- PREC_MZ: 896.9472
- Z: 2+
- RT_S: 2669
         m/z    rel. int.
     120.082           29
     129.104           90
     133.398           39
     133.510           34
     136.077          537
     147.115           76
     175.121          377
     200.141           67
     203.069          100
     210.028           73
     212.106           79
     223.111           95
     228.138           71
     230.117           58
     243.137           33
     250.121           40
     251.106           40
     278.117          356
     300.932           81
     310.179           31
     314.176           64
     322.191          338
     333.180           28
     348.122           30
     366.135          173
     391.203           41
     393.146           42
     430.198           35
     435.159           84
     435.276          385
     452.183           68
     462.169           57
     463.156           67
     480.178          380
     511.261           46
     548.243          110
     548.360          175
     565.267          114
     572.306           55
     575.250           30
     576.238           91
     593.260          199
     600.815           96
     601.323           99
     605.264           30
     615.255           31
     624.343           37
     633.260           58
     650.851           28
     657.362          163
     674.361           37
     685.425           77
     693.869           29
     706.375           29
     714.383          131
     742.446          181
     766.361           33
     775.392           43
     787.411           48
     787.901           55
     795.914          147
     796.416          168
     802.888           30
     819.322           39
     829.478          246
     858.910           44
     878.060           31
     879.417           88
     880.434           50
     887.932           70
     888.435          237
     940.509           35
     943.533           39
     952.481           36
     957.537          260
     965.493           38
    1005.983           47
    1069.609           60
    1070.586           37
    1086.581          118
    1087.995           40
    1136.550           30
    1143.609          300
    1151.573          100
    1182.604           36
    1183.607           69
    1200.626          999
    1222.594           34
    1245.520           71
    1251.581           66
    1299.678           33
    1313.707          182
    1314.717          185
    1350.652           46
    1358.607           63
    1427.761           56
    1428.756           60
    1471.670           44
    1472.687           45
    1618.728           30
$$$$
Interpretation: SDYNLGGEQSGHIIFR
Match confidence: 99%
Other candidates: -
PTMs: none | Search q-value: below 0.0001 | Order not shown by the fragments: S1-D2
Fragment ions: 120.082 = immonium F, 136.077 = immonium Y, 175.121 = y(1), 200.141 = int. NL-CO, 203.069 = b(2), 228.138 = int. NL, 250.121 = int. YN-CO, 278.117 = int. YN, 322.191 = y(2), 348.122 = b(3)-H2O, 366.135 = b(3), 391.203 = int. YNL, 393.146 = int. DYN, 435.276 = y(3), 452.183 = a(4), 462.169 = b(4)-H2O, 463.156 = b(4)-NH3, 480.178 = b(4), 548.360 = y(4), 565.267 = a(5), 572.306 = y(10)++, 575.250 = b(5)-H2O, 576.238 = b(5)-NH3, 593.260 = b(5), 600.815 = y(11)++, 633.260 = b(6)-NH3, 657.362 = y(12)++, 685.425 = y(5), 714.383 = y(13)++, 742.446 = y(6), 787.411 = y(14)-NH3++, 795.914 = y(14)++, 796.416 = y(14)++ M+1, 819.322 = b(8)-NH3, 829.478 = y(7), 887.932 = parent-H2O++, 888.435 = parent-NH3++, 940.509 = y(8)-NH3, 957.537 = y(8), 1086.581 = y(9), 1143.609 = y(10), 1182.604 = y(11)-H2O, 1183.607 = y(11)-NH3, 1200.626 = y(11), 1245.520 = b(12), 1313.707 = y(12), 1314.717 = y(12) M+1, 1358.607 = b(13), 1427.761 = y(13), 1428.756 = y(13) M+1

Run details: Sample details: material: bacterial cells; medium: meat simulation medium; time: exponential growth phase. Proteolysis was carried out with trypsin. Mass spectrometer Q Exactive HF-X, fragmentation HCD.